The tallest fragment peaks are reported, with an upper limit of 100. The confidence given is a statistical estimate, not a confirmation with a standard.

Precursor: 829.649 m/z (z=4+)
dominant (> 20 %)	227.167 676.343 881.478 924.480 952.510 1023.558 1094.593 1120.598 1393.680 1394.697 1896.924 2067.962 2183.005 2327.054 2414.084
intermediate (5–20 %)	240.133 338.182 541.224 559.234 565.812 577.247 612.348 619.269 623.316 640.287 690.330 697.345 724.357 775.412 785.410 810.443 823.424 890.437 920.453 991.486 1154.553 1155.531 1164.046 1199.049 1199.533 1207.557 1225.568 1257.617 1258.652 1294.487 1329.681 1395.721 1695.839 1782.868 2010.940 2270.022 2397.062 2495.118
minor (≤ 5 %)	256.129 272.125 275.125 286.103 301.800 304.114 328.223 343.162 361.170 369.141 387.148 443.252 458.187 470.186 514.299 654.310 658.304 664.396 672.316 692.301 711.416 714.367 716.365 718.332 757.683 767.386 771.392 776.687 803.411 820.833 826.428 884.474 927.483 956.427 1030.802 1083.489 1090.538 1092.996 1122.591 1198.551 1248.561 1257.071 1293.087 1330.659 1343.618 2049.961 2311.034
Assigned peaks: y2 +YR = 338.182 | y5 +GVE = 623.316 | y6 +T = 724.357 | y7 +V = 823.424 | y8 +T = 924.480 | y9 +V = 1023.558 | y10 +P = 1120.598 | y12 +HH = 1394.697 | y15 +SVD = 1695.839 | y16 +S = 1782.868 | y17 2+ +G = 920.453 | y18 +G = 1896.924 | y19 +N = 2010.940 | y20 +G = 2067.962 | y21 +N(deam) = 2183.005 | y22 +S = 2270.022 | y23 +G = 2327.054 | y23 2+ = 1164.046 | y24 +S = 2414.084 | y24 2+ = 1207.557 | y25 2+ +V = 1257.071 | y28 2+ +TTA = 1393.680 | b3 +LLT = 328.223 | b4 +D = 443.252 | b8 = 803.411 | y20-H2O = 2049.961 | y21-NH3 2+ = 1083.489 | y23-NH3 2+ = 1155.531 | y24-NH3 = 2397.062 | y24-H2O 2+ = 1198.551 | y24-NH3 2+ = 1199.049 | y25-H2O = 2495.118 | y25-NH3 2+ = 1248.561 | b7-H2O = 714.367 | b8-H2O = 785.410 | b9-H2O = 884.474 | a8 = 775.412 | HH internal = 275.125 | TDS-H2O internal = 286.103 | TDS internal = 304.114 | STTA internal = 361.170
What it could be: {"LLTDSTTAVSGSN(deam)GNGGSSVDHHPVTVTGVEYR": 0.60, "LLTDSTTAVSGSNGN(deam)GGSSVDHHPVTVTGVEYR": 0.35}
These differ only in where the modification sits.
From protein: Fumarate reductase (SMACR_07424, A0A8S8ZMB7)
Species: Sordaria macrospora

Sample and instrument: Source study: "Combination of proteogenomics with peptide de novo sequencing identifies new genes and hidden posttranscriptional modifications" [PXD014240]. Organism: Sordaria macrospora. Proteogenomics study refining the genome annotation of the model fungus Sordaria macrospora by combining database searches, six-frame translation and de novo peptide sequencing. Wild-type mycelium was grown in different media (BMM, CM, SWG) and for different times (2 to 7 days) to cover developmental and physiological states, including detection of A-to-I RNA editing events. Sample details: strain: R19027 (wild type); genotype: wild type; genome: PRJNA391581; material: mycelium; time: 7 days; medium: BMM liquid medium; method: trypsin digestion, pH 8. The protein sample was treated with trypsin for digestion.